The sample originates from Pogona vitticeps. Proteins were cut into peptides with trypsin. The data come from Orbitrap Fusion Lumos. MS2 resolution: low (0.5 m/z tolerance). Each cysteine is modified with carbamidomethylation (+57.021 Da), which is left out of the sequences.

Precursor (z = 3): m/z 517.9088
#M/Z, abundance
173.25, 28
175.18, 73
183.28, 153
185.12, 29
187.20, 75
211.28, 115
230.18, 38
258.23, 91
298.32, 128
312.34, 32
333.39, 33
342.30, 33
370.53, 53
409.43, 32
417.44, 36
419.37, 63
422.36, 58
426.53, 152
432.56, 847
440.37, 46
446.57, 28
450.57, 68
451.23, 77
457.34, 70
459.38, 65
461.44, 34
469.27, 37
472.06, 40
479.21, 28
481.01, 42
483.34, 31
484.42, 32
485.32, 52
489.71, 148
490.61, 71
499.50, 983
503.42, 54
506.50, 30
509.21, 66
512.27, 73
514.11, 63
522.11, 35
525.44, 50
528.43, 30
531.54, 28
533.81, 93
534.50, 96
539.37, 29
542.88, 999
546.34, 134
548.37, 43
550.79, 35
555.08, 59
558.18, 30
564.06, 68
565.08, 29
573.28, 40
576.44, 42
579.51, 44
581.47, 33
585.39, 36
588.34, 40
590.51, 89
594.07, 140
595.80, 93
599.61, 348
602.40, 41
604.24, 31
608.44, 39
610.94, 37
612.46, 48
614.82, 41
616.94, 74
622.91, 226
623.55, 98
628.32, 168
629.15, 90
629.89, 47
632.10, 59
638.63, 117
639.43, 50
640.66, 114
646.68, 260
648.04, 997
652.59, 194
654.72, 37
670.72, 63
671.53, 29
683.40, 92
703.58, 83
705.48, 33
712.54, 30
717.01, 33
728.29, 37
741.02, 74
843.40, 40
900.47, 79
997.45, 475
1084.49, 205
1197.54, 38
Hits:
  AGEPLSPGCHSFHR (prob. 0.99)
Modifications: only the fixed ones
Chemical formula: C66H98N22O20S
Precursor mass error: -0.2 ppm
Explained intensity: 54%
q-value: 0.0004
Precursor neutral mass: 1550.705 Da
Fragment assignments:
542.88,y9 2+
648.04,y11 2+
499.50,y8 2+
432.56,y11 3+
997.45,y8
599.61,y10 2+
1084.49,y9
426.53,b9-H2O 2+ or y11-H2O 3+
546.34,y4
533.81,y9-H2O 2+
683.40,y5
258.23,b3
590.51,y10-H2O 2+
703.58,y12-H2O 2+
900.47,y7
741.02,y13 2+
175.18,y1
459.38,y3
843.40,y6
1197.54,y10